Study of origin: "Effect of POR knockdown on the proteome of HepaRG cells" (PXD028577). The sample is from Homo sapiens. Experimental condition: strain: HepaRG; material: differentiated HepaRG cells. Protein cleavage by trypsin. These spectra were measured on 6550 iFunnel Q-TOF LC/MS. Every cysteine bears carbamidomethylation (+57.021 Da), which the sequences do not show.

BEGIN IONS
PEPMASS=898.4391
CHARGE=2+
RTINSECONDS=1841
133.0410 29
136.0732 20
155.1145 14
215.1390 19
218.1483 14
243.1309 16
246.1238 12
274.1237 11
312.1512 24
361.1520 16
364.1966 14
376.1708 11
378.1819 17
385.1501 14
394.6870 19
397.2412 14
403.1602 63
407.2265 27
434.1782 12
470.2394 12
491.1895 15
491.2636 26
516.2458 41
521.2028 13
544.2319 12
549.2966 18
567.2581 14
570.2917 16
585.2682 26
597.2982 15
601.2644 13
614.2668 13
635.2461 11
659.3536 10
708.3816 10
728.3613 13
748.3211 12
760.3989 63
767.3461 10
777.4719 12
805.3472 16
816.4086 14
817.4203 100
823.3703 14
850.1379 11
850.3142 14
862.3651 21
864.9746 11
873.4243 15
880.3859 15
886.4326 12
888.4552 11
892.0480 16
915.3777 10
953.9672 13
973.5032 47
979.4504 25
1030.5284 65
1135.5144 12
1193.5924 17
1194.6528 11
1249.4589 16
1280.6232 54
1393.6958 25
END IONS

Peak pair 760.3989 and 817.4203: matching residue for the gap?
The gap amounts to 57.0214; the matching residue is glycine (G) at residue mass 57.0215.

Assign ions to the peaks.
[(218.1483, "y2 +AK"), (378.1819, "y3 +C"), (491.2636, "y4 +I"), (760.3989, "y7 +PAT"), (817.4203, "y8 +G"), (973.5032, "y10 +GV"), (1030.5284, "y11 +G"), (1193.5924, "y12 +Y"), (597.2982, "y12²⁺"), (1280.6232, "y13 +S"), (1393.6958, "y14 +I"), (243.1309, "b2 +EL"), (403.1602, "b3 +C"), (516.2458, "b4 +I"), (823.3703, "b7 +SYG"), (880.3859, "b8 +G"), (979.4504, "b9 +V"), (361.1520, "y3-NH3"), (385.1501, "b3-H2O"), (585.2682, "b5-H2O"), (748.3211, "b6-H2O"), (805.3472, "b7-H2O"), (862.3651, "b8-H2O"), (215.1390, "a2"), (133.0410, "immonium C(cam)"), (136.0732, "immonium Y")]

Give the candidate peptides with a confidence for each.
ELCISYGGVGPATICAK
Estimated confidence: near certain, 99%
Runners-up: n/a

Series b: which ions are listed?
b2, b3, b4, b7, b8 and b9.

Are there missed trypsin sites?
Missed cleavages: none.